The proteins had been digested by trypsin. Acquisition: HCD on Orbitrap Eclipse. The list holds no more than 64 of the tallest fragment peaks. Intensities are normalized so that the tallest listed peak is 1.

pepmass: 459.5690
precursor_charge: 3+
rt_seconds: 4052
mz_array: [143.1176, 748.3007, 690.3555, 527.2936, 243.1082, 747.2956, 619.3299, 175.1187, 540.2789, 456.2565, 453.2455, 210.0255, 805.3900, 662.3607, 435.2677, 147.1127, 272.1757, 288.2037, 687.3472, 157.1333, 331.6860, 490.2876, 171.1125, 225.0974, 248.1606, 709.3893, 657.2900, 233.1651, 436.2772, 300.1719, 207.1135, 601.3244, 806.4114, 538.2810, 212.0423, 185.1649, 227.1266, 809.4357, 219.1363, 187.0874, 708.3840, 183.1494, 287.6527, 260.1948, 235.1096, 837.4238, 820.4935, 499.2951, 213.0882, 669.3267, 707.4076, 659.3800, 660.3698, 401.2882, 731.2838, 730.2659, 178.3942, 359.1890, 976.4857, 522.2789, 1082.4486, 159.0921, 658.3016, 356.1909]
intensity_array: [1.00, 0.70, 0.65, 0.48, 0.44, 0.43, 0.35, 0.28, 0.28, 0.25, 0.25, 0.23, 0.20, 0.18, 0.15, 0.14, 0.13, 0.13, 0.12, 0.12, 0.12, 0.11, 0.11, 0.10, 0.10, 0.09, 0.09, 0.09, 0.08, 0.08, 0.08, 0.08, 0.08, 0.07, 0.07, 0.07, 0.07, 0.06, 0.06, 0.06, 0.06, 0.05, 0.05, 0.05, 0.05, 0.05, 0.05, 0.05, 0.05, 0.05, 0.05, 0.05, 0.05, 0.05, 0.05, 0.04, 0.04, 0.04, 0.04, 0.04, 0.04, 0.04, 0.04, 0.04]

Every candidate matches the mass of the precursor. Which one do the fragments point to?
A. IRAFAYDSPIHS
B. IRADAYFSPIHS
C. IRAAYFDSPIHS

B. Matched b and y ions by option: 6 for A, 10 for B and 6 for C.

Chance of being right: 99%
Peak labels: [(225.0974, "y2-H2O+"), (227.1266, "y4++"), (243.1082, "y2+"), (356.1909, "y3+"), (453.2455, "y4+"), (456.2565, "b4+"), (499.2951, "a5+"), (527.2936, "b5+"), (540.2789, "y5+"), (662.3607, "a6+"), (687.3472, "y6+"), (690.3555, "b6+"), (809.4357, "a7+"), (837.4238, "b7+")]